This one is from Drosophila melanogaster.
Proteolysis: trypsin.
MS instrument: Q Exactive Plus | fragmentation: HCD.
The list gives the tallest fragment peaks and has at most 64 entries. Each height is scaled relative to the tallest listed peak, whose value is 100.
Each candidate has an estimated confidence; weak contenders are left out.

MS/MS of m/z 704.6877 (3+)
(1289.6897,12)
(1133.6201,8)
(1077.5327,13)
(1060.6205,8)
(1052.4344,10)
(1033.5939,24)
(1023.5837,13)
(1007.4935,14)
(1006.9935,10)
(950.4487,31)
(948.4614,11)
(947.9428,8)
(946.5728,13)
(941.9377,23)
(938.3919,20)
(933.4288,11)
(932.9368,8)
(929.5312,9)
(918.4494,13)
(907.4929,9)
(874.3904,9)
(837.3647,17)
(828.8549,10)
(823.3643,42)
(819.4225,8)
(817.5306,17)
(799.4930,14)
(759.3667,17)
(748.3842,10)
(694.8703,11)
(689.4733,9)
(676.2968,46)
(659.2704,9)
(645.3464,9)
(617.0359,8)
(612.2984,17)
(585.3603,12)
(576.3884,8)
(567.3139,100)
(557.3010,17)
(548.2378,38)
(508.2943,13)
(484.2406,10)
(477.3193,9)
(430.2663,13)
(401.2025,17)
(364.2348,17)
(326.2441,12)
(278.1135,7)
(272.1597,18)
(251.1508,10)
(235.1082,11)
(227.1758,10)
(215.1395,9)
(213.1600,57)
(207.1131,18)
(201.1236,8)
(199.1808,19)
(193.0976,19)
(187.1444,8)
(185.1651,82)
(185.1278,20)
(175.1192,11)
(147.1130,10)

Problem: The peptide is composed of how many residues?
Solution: Residue count: 17.

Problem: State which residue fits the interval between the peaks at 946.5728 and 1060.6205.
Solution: Measured gap 114.0477 versus residue mass 114.0429: a match to asparagine (N).

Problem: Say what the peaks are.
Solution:
185.1651  a2
213.1600  b2
676.2968  y5
823.3643  y6
548.2378  y4
950.4487  y15++
941.9377  y15-NH3++
938.3919  y7
185.1278  y1
199.1808  internal-LL-CO
272.1597  y2
837.3647  y13++
612.2984  y5-CH4SO
401.2025  y3
364.2348  internal-LIH
759.3667  y6-CH4SO
817.5306  b7
1007.4935  y16++ isotope
918.4494  y15-CH4SO++
946.5728  b8
1289.6897  b11
326.2441  b3
251.1508  internal-IH
828.8549  y13-NH3++
1006.9935  y16++
227.1758  internal-LL
1052.4344  y8
484.2406  y4-CH4SO
477.3193  internal-LLIH
874.3904  y7-CH4SO
645.3464  b11++
659.2704  y5-NH3
689.4733  b6
1060.6205  b9
576.3884  b5

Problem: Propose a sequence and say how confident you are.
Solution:
#1 VLLIHLQENNDFQM[Oxidation]ESR[Label:13C(6)15N(4)] (near certain, 99%)

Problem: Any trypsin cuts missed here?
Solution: No missed sites.

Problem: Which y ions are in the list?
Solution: y1, y2, y3, y4, y5, y6, y7, y8, y13, y15 and y16.

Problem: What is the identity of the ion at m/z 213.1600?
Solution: The peak at m/z 213.1600 comes from b2, that is, the first 2 residues (VL), charge 1+.